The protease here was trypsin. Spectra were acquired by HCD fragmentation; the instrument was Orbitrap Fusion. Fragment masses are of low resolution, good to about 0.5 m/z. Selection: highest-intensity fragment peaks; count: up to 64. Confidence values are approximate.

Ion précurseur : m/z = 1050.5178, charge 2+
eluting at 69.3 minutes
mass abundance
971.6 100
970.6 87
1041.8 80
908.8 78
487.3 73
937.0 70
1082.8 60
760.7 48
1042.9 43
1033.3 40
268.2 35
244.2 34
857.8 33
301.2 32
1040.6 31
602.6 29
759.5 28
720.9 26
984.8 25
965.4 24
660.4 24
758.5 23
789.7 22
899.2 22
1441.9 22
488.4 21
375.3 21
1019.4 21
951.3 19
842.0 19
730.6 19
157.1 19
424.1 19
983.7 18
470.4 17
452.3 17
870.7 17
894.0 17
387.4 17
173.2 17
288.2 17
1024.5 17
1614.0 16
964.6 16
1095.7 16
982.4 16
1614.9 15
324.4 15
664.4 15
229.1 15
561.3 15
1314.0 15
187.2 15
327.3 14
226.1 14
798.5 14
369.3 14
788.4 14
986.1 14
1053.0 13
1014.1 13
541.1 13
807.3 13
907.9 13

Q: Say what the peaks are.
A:
244.2 y2
301.2 y3
487.3 y4
1040.6 y8
720.9 y12++
857.8 y15++
907.9 y16++
964.6 y17++
173.2 b2
488.4 b5
660.4 b7
226.1 y2-H2O
268.2 b3-H2O
369.3 b4-H2O
470.4 b5-H2O or y4-NH3
1041.8 p-H2O++

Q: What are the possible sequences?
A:
1) ATITTGDGTEIFYKDWGPK, probability 99%

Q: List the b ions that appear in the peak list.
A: b2, b5 and b7.

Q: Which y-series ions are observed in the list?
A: y2, y3, y4, y8, y12, y15, y16 and y17.

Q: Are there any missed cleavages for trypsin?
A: Yes, 1; the enzyme did not cut after K14.